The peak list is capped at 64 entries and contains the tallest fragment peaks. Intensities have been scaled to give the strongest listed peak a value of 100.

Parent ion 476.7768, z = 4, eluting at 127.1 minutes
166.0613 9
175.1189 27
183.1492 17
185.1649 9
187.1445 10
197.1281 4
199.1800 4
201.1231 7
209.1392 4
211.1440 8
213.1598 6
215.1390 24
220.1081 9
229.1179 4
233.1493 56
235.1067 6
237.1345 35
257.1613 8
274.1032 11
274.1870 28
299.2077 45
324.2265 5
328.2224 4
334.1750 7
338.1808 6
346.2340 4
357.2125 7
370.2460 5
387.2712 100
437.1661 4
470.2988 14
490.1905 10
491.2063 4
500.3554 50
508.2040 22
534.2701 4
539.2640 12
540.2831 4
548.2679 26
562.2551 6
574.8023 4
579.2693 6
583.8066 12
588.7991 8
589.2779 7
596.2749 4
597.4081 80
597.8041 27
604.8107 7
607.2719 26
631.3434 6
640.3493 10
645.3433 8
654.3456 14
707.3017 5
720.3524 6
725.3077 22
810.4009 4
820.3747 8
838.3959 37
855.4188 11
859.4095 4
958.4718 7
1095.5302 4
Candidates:
1) VHTEEEIKEVLPLLVR [0.99]
Modifications: none; Formula: C86H146N22O26; Precursor error: +0.1 ppm; Share of listed intensity explained: 66%; Bond coverage: 11 of 15; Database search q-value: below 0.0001; Species: Aquifex aeolicus
Peaks accounted for:
| m/z | ion |
|---|---|
| 387.2712 | y3 |
| 597.4081 | y5 |
| 500.3554 | y4 |
| 299.2077 | y5++ |
| 838.3959 | b7 |
| 237.1345 | b2 |
| 274.1870 | y2 |
| 597.8041 | b10++ |
| 175.1189 | y1 |
| 548.2679 | b9++ |
| 725.3077 | b6 |
| 183.1492 | internal LP-CO |
| 654.3456 | b11++ |
| 470.2988 | internal IKEV |
| 539.2640 | b9-H2O++ |
| 185.1649 | internal VL-CO |
| 211.1440 | internal LP |
| 588.7991 | b10-H2O++ |
| 257.1613 | y2-NH3 |
| 645.3433 | b11-H2O++ |
| 357.2125 | internal KEV |
| 201.1231 | internal EV-CO |
| 213.1598 | internal VL |
| 338.1808 | b3 |
| 324.2265 | internal LPL |
| 370.2460 | y3-NH3 |
| 707.3017 | b6-H2O |
| 229.1179 | internal EV |
| 209.1392 | a2 |
| 1095.5302 | b9 |
| 810.4009 | a7 |

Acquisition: Sample species: Aquifex aeolicus. The sample: strain: VF5; material: cells; medium: SME mineral medium with thiosulfate under H2/CO2; time: late exponential phase; extract: total protein extract (5% SDS), S-Trap digestion. Peptides were generated by digestion with trypsin. MS/MS on Q Exactive, fragmentation by HCD.